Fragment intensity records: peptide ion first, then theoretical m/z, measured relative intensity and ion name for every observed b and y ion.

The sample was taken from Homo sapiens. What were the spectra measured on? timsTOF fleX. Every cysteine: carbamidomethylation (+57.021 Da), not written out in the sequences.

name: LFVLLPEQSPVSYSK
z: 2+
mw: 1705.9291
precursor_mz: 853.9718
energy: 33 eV
peaks:
  - mass: 261.160
    intensity: 42
    label: "b2"
  - mass: 360.228
    intensity: 67
    label: "b3"
  - mass: 473.312
    intensity: 90
    label: "b4"
  - mass: 484.240
    intensity: 22
    label: "y4"
  - mass: 586.396
    intensity: 100
    label: "b5"
  - mass: 680.361
    intensity: 28
    label: "y6"
  - mass: 767.393
    intensity: 26
    label: "y7"
  - mass: 1024.495
    intensity: 14
    label: "y9"
  - mass: 1027.582
    intensity: 23
    label: "b9"
  - mass: 1121.547
    intensity: 68
    label: "y10"
  - mass: 1234.631
    intensity: 29
    label: "y11"

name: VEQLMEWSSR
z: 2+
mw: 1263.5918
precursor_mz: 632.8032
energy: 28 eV
peaks:
  - mass: 229.118
    intensity: 42
    label: "b2"
  - mass: 262.151
    intensity: 64
    label: "y2"
  - mass: 349.183
    intensity: 68
    label: "y3"
  - mass: 357.177
    intensity: 77
    label: "b3"
  - mass: 470.261
    intensity: 54
    label: "b4"
  - mass: 535.262
    intensity: 31
    label: "y4"
  - mass: 601.301
    intensity: 46
    label: "b5"
  - mass: 664.305
    intensity: 47
    label: "y5"
  - mass: 730.344
    intensity: 35
    label: "b6"
  - mass: 795.345
    intensity: 100
    label: "y6"
  - mass: 908.429
    intensity: 39
    label: "y7"
  - mass: 1036.488
    intensity: 60
    label: "y8"
  - mass: 1165.531
    intensity: 38
    label: "y9"

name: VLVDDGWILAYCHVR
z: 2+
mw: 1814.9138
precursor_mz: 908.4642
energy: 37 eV
peaks:
  - mass: 571.277
    intensity: 82
    label: "y4"
  - mass: 734.340
    intensity: 73
    label: "y5"
  - mass: 785.383
    intensity: 55
    label: "b7"
  - mass: 805.377
    intensity: 100
    label: "y6"
  - mass: 898.467
    intensity: 40
    label: "b8"
  - mass: 918.461
    intensity: 75
    label: "y7"
  - mass: 1011.551
    intensity: 44
    label: "b9"
  - mass: 1031.546
    intensity: 65
    label: "y8"

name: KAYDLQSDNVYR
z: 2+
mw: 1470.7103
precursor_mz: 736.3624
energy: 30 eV
peaks:
  - mass: 338.182
    intensity: 71
    label: "y2"
  - mass: 437.251
    intensity: 100
    label: "y3"
  - mass: 478.230
    intensity: 61
    label: "b4"
  - mass: 591.314
    intensity: 100
    label: "b5"
  - mass: 666.321
    intensity: 66
    label: "y5"
  - mass: 719.372
    intensity: 48
    label: "b6"
  - mass: 753.353
    intensity: 85
    label: "y6"
  - mass: 881.411
    intensity: 15
    label: "y7"
  - mass: 921.431
    intensity: 59
    label: "b8"
  - mass: 994.495
    intensity: 54
    label: "y8"
  - mass: 1109.522
    intensity: 32
    label: "y9"
  - mass: 1134.543
    intensity: 56
    label: "b10"
  - mass: 1272.585
    intensity: 62
    label: "y10"

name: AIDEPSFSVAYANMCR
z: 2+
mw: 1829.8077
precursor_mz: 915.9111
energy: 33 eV
peaks:
  - mass: 429.198
    intensity: 60
    label: "b4"
  - mass: 466.190
    intensity: 41
    label: "y3"
  - mass: 580.233
    intensity: 56
    label: "y4"
  - mass: 613.283
    intensity: 37
    label: "b6"
  - mass: 651.270
    intensity: 35
    label: "y5"
  - mass: 760.351
    intensity: 35
    label: "b7"
  - mass: 814.333
    intensity: 100
    label: "y6"
  - mass: 847.383
    intensity: 55
    label: "b8"
  - mass: 885.371
    intensity: 23
    label: "y7"
  - mass: 946.452
    intensity: 14
    label: "b9"
  - mass: 984.439
    intensity: 35
    label: "y8"
  - mass: 1017.489
    intensity: 46
    label: "b10"
  - mass: 1071.471
    intensity: 48
    label: "y9"
  - mass: 1180.552
    intensity: 35
    label: "b11"
  - mass: 1218.539
    intensity: 7
    label: "y10"
  - mass: 1251.589
    intensity: 7
    label: "b12"
  - mass: 1402.624
    intensity: 15
    label: "y12"

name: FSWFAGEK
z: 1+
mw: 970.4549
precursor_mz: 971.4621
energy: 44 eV
peaks:
  - mass: 404.214
    intensity: 60
    label: "y4"
  - mass: 421.187
    intensity: 100
    label: "b3"
  - mass: 551.282
    intensity: 49
    label: "y5"
  - mass: 568.255
    intensity: 76
    label: "b4"
  - mass: 639.293
    intensity: 94
    label: "b5"
  - mass: 696.314
    intensity: 32
    label: "b6"
  - mass: 737.362
    intensity: 81
    label: "y6"
  - mass: 824.394
    intensity: 30
    label: "y7"
  - mass: 825.357
    intensity: 55
    label: "b7"

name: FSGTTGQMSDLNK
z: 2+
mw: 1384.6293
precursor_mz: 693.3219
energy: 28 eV
peaks:
  - mass: 235.108
    intensity: 92
    label: "b2"
  - mass: 374.240
    intensity: 83
    label: "y3"
  - mass: 393.177
    intensity: 24
    label: "b4"
  - mass: 489.267
    intensity: 44
    label: "y4"
  - mass: 494.225
    intensity: 100
    label: "b5"
  - mass: 576.299
    intensity: 75
    label: "y5"
  - mass: 679.305
    intensity: 77
    label: "b7"
  - mass: 707.339
    intensity: 63
    label: "y6"
  - mass: 810.345
    intensity: 47
    label: "b8"
  - mass: 835.398
    intensity: 26
    label: "y7"
  - mass: 892.419
    intensity: 60
    label: "y8"
  - mass: 897.377
    intensity: 47
    label: "b9"
  - mass: 993.467
    intensity: 53
    label: "y9"
  - mass: 1151.536
    intensity: 88
    label: "y11"
  - mass: 1239.531
    intensity: 21
    label: "b12"

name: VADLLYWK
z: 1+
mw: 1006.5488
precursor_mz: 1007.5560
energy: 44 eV
peaks:
  - mass: 399.224
    intensity: 52
    label: "b4"
  - mass: 496.255
    intensity: 51
    label: "y3"
  - mass: 512.308
    intensity: 71
    label: "b5"
  - mass: 609.340
    intensity: 25
    label: "y4"
  - mass: 675.371
    intensity: 94
    label: "b6"
  - mass: 722.424
    intensity: 100
    label: "y5"
  - mass: 837.451
    intensity: 73
    label: "y6"
  - mass: 861.451
    intensity: 57
    label: "b7"
  - mass: 908.488
    intensity: 71
    label: "y7"

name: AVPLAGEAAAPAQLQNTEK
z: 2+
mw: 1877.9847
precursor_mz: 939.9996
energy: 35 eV
peaks:
  - mass: 381.250
    intensity: 62
    label: "b4"
  - mass: 452.287
    intensity: 81
    label: "b5"
  - mass: 491.246
    intensity: 99
    label: "y4"
  - mass: 509.308
    intensity: 55
    label: "b6"
  - mass: 619.305
    intensity: 42
    label: "y5"
  - mass: 638.351
    intensity: 80
    label: "b7"
  - mass: 709.388
    intensity: 84
    label: "b8"
  - mass: 732.389
    intensity: 35
    label: "y6"
  - mass: 780.425
    intensity: 54
    label: "b9"
  - mass: 851.462
    intensity: 100
    label: "b10"
  - mass: 931.484
    intensity: 61
    label: "y8"
  - mass: 1019.552
    intensity: 19
    label: "b12"
  - mass: 1028.537
    intensity: 96
    label: "y9"
  - mass: 1099.574
    intensity: 46
    label: "y10"
  - mass: 1147.611
    intensity: 38
    label: "b13"
  - mass: 1170.611
    intensity: 24
    label: "y11"
  - mass: 1241.648
    intensity: 21
    label: "y12"
  - mass: 1260.695
    intensity: 51
    label: "b14"
  - mass: 1427.713
    intensity: 19
    label: "y14"
  - mass: 1498.750
    intensity: 33
    label: "y15"

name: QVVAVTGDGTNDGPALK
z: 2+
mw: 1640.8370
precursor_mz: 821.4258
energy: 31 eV
peaks:
  - mass: 260.197
    intensity: 58
    label: "y2"
  - mass: 327.203
    intensity: 55
    label: "b3"
  - mass: 398.240
    intensity: 64
    label: "b4"
  - mass: 428.287
    intensity: 60
    label: "y4"
  - mass: 485.308
    intensity: 29
    label: "y5"
  - mass: 497.308
    intensity: 49
    label: "b5"
  - mass: 598.356
    intensity: 100
    label: "b6"
  - mass: 600.335
    intensity: 40
    label: "y6"
  - mass: 655.377
    intensity: 15
    label: "b7"
  - mass: 714.378
    intensity: 33
    label: "y7"
  - mass: 770.404
    intensity: 49
    label: "b8"
  - mass: 815.426
    intensity: 37
    label: "y8"
  - mass: 827.426
    intensity: 48
    label: "b9"
  - mass: 872.447
    intensity: 29
    label: "y9"
  - mass: 928.473
    intensity: 7
    label: "b10"
  - mass: 987.474
    intensity: 39
    label: "y10"
  - mass: 1044.496
    intensity: 81
    label: "y11"
  - mass: 1145.543
    intensity: 87
    label: "y12"
  - mass: 1157.543
    intensity: 55
    label: "b12"
  - mass: 1244.612
    intensity: 37
    label: "y13"
  - mass: 1315.649
    intensity: 27
    label: "y14"
  - mass: 1382.655
    intensity: 45
    label: "b15"
  - mass: 1414.717
    intensity: 16
    label: "y15"

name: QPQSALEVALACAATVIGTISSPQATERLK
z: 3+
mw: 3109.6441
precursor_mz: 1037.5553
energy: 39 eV
peaks:
  - mass: 625.330
    intensity: 44
    label: "b6"
  - mass: 754.373
    intensity: 28
    label: "b7"
  - mass: 853.441
    intensity: 79
    label: "b8"
  - mass: 886.499
    intensity: 16
    label: "y17^2"
  - mass: 1037.552
    intensity: 100
    label: "y20^2"
  - mass: 1037.563
    intensity: 62
    label: "b10"
  - mass: 1116.601
    intensity: 44
    label: "y10"

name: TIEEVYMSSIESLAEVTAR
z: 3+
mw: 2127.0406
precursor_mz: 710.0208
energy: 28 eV
peaks:
  - mass: 347.204
    intensity: 70
    label: "y3"
  - mass: 423.738
    intensity: 89
    label: "y8^2"
  - mass: 446.272
    intensity: 42
    label: "y4"
  - mass: 473.224
    intensity: 97
    label: "b4"
  - mass: 544.801
    intensity: 84
    label: "y10^2"
  - mass: 572.293
    intensity: 67
    label: "b5"
  - mass: 575.315
    intensity: 73
    label: "y5"
  - mass: 631.833
    intensity: 64
    label: "y12^2"
  - mass: 646.352
    intensity: 56
    label: "y6"
  - mass: 697.353
    intensity: 69
    label: "y13^2"
  - mass: 735.356
    intensity: 57
    label: "b6"
  - mass: 759.436
    intensity: 83
    label: "y7"
  - mass: 778.885
    intensity: 45
    label: "y14^2"
  - mass: 846.468
    intensity: 59
    label: "y8"
  - mass: 866.396
    intensity: 19
    label: "b7"
  - mass: 892.940
    intensity: 57
    label: "y16^2"
  - mass: 953.428
    intensity: 21
    label: "b8"
  - mass: 975.511
    intensity: 100
    label: "y9"
  - mass: 1088.595
    intensity: 27
    label: "y10"
  - mass: 1175.627
    intensity: 42
    label: "y11"
  - mass: 1262.659
    intensity: 25
    label: "y12"
  - mass: 1282.587
    intensity: 18
    label: "b11"

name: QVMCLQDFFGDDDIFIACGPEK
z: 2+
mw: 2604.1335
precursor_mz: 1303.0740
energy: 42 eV
peaks:
  - mass: 590.260
    intensity: 80
    label: "y5"
  - mass: 661.297
    intensity: 41
    label: "y6"
  - mass: 760.348
    intensity: 28
    label: "b6"
  - mass: 774.381
    intensity: 46
    label: "y7"
  - mass: 1436.636
    intensity: 100
    label: "y13"